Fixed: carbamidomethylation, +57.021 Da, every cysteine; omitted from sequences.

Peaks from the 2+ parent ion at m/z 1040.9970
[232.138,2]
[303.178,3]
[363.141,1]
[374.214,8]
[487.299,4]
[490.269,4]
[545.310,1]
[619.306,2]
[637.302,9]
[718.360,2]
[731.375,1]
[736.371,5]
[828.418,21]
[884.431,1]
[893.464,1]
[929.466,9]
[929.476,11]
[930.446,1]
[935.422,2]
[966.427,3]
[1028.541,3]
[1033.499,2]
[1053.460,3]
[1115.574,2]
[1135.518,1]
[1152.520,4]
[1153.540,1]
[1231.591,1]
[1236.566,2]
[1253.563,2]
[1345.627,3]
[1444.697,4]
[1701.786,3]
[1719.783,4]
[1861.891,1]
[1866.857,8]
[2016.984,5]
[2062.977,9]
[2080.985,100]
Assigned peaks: [(232.138, "y2 +GR"), (303.178, "y3 +A"), (374.214, "y4 +A"), (487.299, "y5 +I"), (731.375, "y7 +ED"), (828.418, "y8 +P"), (929.466, "y9 +T"), (1028.541, "y10 +V"), (1115.574, "y11 +S"), (1345.627, "y13 +DD"), (1444.697, "y14 +V"), (1719.783, "y16 +QM[Oxidation]"), (1866.857, "y17 +F"), (490.269, "b4"), (637.302, "b5 +M[Oxidation]"), (736.371, "b6 +V"), (966.427, "b8 +DD"), (1053.460, "b9 +S"), (1152.520, "b10 +V"), (1253.563, "b11 +T"), (1701.786, "y16-H2O"), (718.360, "b6-H2O"), (1135.518, "b10-NH3"), (1236.566, "b11-NH3"), (2080.985, "precursor")]
Candidate sequences:
- LTFQM[Oxidation]VDDSVTPEDIAAGR (firm, 99%)
Modifications: oxidation on M5
Intensity explained: 84%
Taxon: Caulobacter vibrioides
Residues whose order the peaks leave open: L1-T2, E13-D14, G18-R19

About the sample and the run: This one is from Caulobacter vibrioides NA1000. The sample: strain: NA1000; material: whole cells. The protein sample was treated with trypsin for digestion. Source instrument: timsTOF Pro.